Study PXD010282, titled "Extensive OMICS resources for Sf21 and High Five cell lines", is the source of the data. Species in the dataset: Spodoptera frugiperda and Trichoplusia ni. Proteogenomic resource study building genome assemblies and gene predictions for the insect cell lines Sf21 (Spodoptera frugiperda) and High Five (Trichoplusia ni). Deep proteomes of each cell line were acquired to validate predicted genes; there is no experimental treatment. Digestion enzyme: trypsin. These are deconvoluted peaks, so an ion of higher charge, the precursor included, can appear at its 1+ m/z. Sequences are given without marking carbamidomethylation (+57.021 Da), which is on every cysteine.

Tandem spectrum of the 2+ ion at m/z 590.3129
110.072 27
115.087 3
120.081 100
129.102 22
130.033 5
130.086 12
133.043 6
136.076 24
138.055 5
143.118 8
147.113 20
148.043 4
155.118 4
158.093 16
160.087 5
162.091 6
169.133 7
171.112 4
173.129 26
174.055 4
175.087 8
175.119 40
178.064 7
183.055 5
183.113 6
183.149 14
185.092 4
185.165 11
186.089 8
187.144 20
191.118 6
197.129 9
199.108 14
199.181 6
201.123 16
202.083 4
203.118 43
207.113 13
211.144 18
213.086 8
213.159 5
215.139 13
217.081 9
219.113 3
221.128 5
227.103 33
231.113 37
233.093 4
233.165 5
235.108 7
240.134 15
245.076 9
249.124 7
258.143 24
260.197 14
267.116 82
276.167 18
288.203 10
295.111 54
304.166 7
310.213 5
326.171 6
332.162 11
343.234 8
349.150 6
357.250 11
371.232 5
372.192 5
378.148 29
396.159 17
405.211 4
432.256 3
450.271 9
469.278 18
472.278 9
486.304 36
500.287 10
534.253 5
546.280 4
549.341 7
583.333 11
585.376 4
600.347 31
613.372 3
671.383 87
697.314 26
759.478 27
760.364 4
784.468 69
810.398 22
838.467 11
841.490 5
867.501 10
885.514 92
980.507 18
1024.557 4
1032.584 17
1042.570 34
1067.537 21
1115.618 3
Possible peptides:
- M(ox)FTIANPLTR (secure)
Calculated mass: 1178.6118 Da; Mass error: -0.5 ppm; Explained intensity: 52%; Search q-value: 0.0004; Organism: Spodoptera frugiperda; Order not shown by the fragments: P7-L8
Ion assignments:
120.081 immonium F
158.093 y1-NH3
175.119 y1
183.149 PL-CO internal
186.089 AN internal
187.144 TI-CO internal
197.129 TI-H2O internal
211.144 PL internal
215.139 TI internal
221.128 FT-CO internal
231.113 b2-CH4SO
249.124 FT internal
267.116 a2
276.167 y2
295.111 b2
332.162 b3-CH4SO
378.148 b3-H2O
396.159 b3
469.278 y4-NH3
486.304 y4
600.347 y5
671.383 y6
784.468 y7
867.501 y8-H2O
885.514 y8
1032.584 y9